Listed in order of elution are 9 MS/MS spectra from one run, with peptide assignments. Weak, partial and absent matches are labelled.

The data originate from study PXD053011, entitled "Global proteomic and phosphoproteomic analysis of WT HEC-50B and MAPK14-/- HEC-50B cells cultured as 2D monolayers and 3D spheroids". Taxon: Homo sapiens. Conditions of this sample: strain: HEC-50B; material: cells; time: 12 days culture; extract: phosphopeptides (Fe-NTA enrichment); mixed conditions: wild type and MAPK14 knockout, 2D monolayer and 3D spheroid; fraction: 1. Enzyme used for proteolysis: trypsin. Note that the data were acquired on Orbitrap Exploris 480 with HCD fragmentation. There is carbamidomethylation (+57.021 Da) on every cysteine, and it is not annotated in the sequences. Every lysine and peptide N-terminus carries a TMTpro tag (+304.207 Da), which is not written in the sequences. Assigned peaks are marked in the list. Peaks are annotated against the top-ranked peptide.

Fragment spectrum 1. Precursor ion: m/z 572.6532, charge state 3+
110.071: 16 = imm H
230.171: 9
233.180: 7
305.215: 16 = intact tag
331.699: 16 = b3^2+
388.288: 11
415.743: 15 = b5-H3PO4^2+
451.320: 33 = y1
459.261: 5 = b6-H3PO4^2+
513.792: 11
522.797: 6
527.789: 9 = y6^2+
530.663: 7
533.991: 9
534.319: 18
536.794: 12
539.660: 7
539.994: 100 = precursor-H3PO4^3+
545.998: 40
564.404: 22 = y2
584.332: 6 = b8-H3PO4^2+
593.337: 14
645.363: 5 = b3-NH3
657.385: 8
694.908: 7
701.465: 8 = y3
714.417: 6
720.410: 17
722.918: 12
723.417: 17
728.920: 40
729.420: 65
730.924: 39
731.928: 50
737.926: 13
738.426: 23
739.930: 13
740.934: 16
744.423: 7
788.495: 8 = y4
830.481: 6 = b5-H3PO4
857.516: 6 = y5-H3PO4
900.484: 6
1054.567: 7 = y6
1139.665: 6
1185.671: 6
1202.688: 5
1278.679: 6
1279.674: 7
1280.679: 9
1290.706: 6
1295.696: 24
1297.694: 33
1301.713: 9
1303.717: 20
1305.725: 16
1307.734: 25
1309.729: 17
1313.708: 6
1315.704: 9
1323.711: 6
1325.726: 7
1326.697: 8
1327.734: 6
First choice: SNRVS(ph)SHLK
How sure: very strong, 98%

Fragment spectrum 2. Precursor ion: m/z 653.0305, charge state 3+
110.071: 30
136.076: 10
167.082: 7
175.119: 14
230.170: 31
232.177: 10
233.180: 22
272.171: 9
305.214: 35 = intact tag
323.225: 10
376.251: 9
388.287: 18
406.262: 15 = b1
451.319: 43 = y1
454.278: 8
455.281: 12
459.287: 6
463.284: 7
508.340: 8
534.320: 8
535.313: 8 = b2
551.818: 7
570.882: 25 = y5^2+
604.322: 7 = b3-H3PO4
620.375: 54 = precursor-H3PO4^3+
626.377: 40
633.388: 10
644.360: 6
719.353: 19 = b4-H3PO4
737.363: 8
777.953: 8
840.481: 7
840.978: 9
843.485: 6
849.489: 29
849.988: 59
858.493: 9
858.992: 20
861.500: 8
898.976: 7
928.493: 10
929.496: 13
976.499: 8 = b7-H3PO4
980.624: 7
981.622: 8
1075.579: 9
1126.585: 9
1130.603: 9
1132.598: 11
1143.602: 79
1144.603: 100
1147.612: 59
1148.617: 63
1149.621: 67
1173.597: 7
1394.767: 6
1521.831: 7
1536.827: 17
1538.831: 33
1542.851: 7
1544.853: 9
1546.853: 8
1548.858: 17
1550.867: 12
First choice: TES(ph)DSGLKK
How sure: moderate, 80%
Alternatives: TESDS(ph)GLKK (very weak, 5%)
The doubt is over which residue is modified.

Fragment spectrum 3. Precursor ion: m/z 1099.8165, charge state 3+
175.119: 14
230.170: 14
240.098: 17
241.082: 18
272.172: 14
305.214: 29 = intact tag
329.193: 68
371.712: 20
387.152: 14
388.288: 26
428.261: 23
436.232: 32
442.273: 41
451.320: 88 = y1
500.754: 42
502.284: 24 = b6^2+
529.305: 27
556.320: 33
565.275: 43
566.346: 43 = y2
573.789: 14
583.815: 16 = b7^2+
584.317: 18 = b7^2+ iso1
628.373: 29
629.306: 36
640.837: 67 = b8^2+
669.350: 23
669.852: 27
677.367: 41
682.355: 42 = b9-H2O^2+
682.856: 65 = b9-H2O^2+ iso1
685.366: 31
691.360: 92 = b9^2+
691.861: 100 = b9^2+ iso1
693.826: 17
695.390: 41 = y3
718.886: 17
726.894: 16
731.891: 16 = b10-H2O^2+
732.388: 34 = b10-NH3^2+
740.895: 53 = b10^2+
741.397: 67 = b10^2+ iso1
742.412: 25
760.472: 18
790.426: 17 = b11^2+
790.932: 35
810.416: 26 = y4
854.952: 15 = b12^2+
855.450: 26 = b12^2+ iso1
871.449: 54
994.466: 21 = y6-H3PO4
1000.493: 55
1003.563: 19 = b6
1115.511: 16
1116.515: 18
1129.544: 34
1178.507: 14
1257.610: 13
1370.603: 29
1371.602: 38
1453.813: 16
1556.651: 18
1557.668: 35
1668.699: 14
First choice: RNNVTNYNTVVETNS(ph)DS(ph)DDEDK
How sure: moderate, 70%
Alternatives: RNNVTNYNTVVET(ph)NSDS(ph)DDEDK (very weak, 25%)
The doubt is over which residue is modified.

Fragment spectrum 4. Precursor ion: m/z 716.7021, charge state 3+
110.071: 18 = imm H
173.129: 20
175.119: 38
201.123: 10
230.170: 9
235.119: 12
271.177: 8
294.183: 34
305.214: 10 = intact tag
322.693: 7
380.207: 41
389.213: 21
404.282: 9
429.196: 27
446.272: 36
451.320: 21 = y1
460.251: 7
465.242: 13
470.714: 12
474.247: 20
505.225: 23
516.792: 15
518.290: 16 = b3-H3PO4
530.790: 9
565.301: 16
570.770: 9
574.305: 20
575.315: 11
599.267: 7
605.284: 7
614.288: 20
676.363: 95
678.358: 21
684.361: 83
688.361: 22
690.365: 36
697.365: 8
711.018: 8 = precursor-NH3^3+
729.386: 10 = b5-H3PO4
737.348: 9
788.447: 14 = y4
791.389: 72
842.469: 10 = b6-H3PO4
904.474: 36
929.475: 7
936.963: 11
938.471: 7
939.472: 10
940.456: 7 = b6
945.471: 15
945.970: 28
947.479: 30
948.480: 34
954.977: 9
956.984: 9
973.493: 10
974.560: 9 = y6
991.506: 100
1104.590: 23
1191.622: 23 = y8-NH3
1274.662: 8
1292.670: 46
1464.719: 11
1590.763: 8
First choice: SGS(ph)PNLPHSVSSYK
How sure: strong, 85%
Alternatives: none of these (very weak, 15%)

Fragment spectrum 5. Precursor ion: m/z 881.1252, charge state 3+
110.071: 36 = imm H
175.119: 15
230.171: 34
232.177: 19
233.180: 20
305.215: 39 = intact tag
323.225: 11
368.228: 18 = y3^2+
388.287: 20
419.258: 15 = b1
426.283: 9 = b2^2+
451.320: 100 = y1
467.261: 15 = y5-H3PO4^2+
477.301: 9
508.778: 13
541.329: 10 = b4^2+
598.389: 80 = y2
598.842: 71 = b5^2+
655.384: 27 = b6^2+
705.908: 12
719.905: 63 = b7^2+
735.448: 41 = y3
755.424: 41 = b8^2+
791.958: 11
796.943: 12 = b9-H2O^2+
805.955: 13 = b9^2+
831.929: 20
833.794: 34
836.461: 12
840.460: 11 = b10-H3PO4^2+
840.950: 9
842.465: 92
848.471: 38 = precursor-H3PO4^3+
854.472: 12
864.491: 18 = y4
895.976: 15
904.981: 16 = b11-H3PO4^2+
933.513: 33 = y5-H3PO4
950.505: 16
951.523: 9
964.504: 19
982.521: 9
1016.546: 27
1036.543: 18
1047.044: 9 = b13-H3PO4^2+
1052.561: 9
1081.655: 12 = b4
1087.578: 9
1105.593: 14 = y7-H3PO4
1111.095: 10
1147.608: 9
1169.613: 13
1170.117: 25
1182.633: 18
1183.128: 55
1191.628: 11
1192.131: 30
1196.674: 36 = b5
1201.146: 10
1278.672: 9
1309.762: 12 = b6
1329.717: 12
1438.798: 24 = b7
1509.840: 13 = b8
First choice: NKTEDLEATS(ph)EHFK
How sure: moderate, 65%
Alternatives: NKTEDLEAT(ph)SEHFK (very weak, 35%)
The doubt is over which residue is modified.

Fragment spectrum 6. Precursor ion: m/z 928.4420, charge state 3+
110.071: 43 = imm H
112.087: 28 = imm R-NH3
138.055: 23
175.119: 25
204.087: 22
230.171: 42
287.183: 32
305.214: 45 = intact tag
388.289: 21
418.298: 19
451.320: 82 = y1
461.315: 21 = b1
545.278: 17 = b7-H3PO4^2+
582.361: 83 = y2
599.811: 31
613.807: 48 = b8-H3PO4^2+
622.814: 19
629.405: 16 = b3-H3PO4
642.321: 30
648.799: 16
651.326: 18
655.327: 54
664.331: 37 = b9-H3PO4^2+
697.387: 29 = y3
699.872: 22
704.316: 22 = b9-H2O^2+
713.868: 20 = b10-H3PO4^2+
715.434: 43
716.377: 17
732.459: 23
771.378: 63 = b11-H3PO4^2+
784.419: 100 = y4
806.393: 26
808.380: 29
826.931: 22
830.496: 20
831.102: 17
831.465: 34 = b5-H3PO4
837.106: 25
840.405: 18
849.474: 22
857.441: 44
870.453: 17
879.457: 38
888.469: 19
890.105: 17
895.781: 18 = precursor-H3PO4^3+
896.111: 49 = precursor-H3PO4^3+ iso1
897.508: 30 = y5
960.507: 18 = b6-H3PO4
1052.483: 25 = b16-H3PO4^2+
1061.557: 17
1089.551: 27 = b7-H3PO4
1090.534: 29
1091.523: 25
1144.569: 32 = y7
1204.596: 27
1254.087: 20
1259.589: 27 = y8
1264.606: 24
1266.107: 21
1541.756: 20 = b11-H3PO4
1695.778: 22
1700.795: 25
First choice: RVS(ph)SDEEHTVDSCISDMK
How sure: weak, 50%
Alternatives: RVSS(ph)DEEHTVDSCISDMK (very weak, 30%); RVSSDEEHT(ph)VDSCISDMK (very weak, 10%)
The doubt is over which residue is modified.

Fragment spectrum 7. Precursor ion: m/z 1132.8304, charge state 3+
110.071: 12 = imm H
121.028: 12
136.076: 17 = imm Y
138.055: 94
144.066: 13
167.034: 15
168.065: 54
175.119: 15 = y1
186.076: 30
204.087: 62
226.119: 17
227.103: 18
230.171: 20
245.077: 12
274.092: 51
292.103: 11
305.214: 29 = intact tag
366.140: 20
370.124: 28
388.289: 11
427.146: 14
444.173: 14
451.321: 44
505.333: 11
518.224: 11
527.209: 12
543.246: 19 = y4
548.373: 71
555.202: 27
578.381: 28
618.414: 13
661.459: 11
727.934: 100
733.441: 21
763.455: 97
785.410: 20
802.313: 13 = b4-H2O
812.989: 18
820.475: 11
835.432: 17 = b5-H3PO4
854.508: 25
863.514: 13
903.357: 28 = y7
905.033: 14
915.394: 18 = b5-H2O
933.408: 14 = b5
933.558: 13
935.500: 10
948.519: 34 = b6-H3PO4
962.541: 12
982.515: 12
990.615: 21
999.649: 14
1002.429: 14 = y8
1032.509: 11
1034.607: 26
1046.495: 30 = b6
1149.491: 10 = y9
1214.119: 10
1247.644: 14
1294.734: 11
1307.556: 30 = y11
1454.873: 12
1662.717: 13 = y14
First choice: CS(ph)STLLPGAYENGPEEGTFVCAEHCAR
How sure: weak, 50%
Alternatives: CSS(ph)TLLPGAYENGPEEGTFVCAEHCAR (very weak, 35%)
The doubt is over which residue is modified.

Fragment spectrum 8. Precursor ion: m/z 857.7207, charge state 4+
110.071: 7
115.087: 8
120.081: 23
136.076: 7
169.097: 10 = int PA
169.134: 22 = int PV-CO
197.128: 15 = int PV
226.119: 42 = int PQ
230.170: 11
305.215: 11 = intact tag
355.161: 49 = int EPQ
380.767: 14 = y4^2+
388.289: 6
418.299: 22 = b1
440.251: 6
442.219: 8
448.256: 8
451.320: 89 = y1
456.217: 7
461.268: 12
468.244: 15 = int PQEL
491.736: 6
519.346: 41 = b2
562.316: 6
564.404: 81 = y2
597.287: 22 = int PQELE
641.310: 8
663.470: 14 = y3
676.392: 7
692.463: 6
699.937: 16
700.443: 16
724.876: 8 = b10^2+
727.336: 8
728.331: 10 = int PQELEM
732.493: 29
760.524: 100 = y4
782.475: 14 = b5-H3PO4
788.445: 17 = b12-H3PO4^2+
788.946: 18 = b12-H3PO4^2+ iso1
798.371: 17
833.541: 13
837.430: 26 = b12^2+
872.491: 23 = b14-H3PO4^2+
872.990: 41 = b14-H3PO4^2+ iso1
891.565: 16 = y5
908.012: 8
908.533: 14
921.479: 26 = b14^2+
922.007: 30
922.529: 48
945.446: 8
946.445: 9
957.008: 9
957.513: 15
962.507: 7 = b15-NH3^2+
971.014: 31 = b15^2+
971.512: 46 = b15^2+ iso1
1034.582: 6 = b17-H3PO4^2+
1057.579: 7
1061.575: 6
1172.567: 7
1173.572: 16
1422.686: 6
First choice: LTPPS(ph)PVRSEPQPAVPQELEMPVLK
How sure: strong, 95%

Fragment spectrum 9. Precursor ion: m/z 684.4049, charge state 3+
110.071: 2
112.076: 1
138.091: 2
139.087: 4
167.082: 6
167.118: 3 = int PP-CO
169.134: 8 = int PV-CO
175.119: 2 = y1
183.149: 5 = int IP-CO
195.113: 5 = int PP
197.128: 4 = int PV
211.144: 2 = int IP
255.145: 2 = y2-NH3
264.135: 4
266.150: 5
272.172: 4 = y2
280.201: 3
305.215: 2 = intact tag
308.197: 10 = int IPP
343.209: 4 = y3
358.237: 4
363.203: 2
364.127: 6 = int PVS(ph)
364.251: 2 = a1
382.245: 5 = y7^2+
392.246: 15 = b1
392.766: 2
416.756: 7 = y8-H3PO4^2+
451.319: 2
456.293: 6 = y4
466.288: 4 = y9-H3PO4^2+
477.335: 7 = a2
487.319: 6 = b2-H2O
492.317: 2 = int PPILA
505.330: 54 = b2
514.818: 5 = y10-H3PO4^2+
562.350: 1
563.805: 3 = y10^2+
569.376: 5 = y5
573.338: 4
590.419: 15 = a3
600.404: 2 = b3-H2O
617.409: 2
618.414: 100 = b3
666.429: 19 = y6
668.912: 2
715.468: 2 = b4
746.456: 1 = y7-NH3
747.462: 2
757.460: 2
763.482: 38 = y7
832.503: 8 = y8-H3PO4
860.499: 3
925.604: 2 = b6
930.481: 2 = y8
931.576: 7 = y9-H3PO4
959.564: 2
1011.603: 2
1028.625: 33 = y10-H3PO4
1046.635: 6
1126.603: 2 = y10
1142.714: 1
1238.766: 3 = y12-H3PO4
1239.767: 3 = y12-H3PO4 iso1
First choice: SLIPPIPVS(ph)PPILAPR
How sure: very strong, 99%